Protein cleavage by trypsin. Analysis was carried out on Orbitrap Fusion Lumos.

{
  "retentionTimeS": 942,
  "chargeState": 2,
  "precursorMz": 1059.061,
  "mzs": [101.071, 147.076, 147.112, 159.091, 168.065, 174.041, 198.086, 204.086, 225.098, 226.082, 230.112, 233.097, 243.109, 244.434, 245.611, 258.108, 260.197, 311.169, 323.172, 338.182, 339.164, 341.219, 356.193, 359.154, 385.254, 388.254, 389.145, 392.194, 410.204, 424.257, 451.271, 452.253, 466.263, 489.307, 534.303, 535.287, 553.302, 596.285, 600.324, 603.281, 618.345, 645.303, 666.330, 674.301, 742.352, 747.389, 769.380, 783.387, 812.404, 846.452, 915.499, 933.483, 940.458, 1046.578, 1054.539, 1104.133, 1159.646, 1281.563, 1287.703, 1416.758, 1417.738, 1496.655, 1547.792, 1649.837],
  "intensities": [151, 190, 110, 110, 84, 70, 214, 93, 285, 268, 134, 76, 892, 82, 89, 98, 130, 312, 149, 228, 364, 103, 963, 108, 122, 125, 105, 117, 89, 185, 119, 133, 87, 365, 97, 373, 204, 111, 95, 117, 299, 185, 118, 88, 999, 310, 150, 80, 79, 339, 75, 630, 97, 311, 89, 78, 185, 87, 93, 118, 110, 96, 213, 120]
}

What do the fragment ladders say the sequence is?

The neutral mass of the precursor (m/z 1059.061, 2+) is 2116.107 Da.

Here is the y series, read from the C-terminus and starting from water plus a proton (19.018):
y1 147.112: +128.094 = K
y2 260.197: +113.085 = L/I
y3 388.254: +128.057 = Q
y4 489.307: +101.053 = T
y5 618.345: +129.038 = E
y6 747.389: +129.044 = E
y7 846.452: +99.063 = V
y8 933.483: +87.031 = S
y9 1046.578: +113.095 = L/I
y10 1159.646: +113.068 = L/I
y11 1287.703: +128.057 = Q
y12 1416.758: +129.055 = E
y13 1547.792: +131.034 = M
Gap from the last y ion to MH+: 569.32 = a gap that this step does not resolve

With a proton (1.007) as the starting point, the b ladder from the N-terminus reads:
b2 243.109: +242.102 = possibly N + Q (order not shown)
b3 356.193: +113.084 = L/I

Joining the ladders at b 356.193 and y 1547.792: 214.14 = possibly L/I + T (order not shown)

That gives [gap 242.102]L[gap 214.14]MEQLLSVEETQLK; these steps do not settle the rest. Each L may be isoleucine.

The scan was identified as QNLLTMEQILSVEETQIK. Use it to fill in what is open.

- QN: calculated 242.102, observed 242.102
- LT: calculated 214.132, observed 214.14
Whole peptide: calculated 2116.109 Da, measured 2116.107.

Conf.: very high
Labelled peaks:
- 101.071: a1
- 147.112: y1
- 225.098: b2-H2O
- 226.082: b2-NH3
- 230.112: internal-TQ
- 233.097: internal-TM
- 243.109: b2
- 258.108: internal-EQ
- 260.197: y2
- 338.182: b3-H2O
- 339.164: b3-NH3
- 341.219: internal-NLL
- 356.193: b3
- 359.154: internal-ETQ
- 388.254: y3
- 451.271: b4-H2O
- 452.253: b4-NH3
- 489.307: y4
- 553.302: b5-NH3
- 600.324: y5-H2O
- 618.345: y5
- 747.389: y6
- 812.404: b7-H2O
- 846.452: y7
- 933.483: y8
- 940.458: b8-H2O
- 1046.578: y9
- 1054.539: b9-NH3
- 1159.646: y10
- 1287.703: y11
- 1416.758: y12
- 1547.792: y13